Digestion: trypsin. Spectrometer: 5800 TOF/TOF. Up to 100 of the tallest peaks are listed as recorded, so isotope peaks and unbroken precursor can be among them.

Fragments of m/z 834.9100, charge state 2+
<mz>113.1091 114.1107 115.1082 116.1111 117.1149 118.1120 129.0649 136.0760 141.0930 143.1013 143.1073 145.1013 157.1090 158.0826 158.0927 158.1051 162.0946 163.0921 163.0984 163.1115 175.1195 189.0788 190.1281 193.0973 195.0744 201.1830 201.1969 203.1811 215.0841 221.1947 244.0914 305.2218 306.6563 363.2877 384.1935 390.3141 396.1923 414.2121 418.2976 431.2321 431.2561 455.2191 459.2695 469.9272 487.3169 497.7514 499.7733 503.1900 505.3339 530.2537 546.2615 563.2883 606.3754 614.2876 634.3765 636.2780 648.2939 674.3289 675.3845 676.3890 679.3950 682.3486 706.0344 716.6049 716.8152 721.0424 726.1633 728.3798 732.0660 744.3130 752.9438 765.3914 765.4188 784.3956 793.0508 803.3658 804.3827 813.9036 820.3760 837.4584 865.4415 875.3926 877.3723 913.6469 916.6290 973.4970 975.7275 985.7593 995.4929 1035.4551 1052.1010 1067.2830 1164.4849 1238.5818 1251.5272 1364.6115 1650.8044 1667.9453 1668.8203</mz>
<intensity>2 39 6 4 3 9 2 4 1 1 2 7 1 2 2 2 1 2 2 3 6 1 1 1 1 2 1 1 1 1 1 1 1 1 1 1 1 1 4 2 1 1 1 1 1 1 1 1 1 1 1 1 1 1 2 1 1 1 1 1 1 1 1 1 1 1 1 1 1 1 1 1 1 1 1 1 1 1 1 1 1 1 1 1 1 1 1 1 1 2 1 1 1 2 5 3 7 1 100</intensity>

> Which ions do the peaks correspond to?
175.1195: y1 +R
431.2321: y3 +QQ
546.2615: y4 +D
674.3289: y5 +Q
803.3658: y6 +E
1035.4551: y8 +MT
1164.4849: y9 +E
1251.5272: y10 +S
418.2976: b1 +(itraq8)-L
505.3339: b2 +S
634.3765: b3 +E
765.4188: b4 +M
995.4929: b6 +TE
1238.5818: b8 +QD
157.1090: y1-H2O
158.0927: y1-NH3
414.2121: y3-NH3
487.3169: b2-H2O
606.3754: a3
1668.8203: p
113.1091: reporter ion
114.1107: reporter ion
115.1082: reporter ion
116.1111: reporter ion
117.1149: reporter ion
118.1120: reporter ion

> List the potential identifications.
{"(itraq8)-LSEMTEQDQQR": 0.99}

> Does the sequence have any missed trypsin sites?
Missed sites: 0.